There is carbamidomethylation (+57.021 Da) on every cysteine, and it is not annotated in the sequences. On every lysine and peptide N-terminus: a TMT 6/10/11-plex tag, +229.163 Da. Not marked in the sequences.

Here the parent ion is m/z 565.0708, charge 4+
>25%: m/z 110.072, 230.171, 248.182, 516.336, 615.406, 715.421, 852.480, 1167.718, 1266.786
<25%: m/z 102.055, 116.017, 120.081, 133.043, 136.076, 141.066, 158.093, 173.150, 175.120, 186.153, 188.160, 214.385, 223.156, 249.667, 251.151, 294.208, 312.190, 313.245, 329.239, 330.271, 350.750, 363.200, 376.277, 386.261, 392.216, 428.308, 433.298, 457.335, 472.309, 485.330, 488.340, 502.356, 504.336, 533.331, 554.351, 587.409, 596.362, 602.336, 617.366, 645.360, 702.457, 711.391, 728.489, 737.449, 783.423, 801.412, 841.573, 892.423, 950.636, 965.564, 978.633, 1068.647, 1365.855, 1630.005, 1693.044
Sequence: VVGCSCVVVKDYGK (confidence 0.99)
Calculated mass: 2256.2579 Da; Precursor mass error: -1.7 ppm; Intensity explained: 32%; Cleavages seen: 12 of 13; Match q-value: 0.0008; Protein: Small ribosomal subunit protein eS12 (RPS12, P25398)
Fragment assignments: 376.277 -> y1, 433.298 -> y2, 596.362 -> y3, 711.391 -> y4, 1068.647 -> y5, 1167.718 -> y6, 1266.786 -> y7, 1365.855 -> y8, 329.239 -> b1, 428.308 -> b2, 485.330 -> b3, 645.360 -> b4, 892.423 -> b6, 457.335 -> a3, 617.366 -> a4, 133.043 -> imm C(cam), 136.076 -> imm Y, 230.171 -> cleaved tag

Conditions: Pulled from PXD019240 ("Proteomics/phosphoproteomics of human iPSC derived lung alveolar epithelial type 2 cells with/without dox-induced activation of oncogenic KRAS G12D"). The specimen is from Homo sapiens. Tryptic digestion, TMT 10-plex labelling of eight samples, pooling, basic reversed-phase HPLC into 12 fractions; each fraction analysed directly for proteome and after phosphopeptide enrichment; HCD on Q Exactive HF-X; MaxQuant/Andromeda peak lists. Conditions of this sample: strain: iPSC line with NKX2-1 GFP and SFTPC tdTomato reporters; material: iPSC-derived alveolar epithelial type 2 cells; genotype: doxycycline-inducible KRAS G12D in AAVS1; extract: whole proteome; tmt mix: doxycycline vs vehicle. Protein digestion was performed with trypsin. Which instrument? Q Exactive HF-X. The peak lists were processed by MaxQuant, which moves fragments of known charge to their 1+ m/z.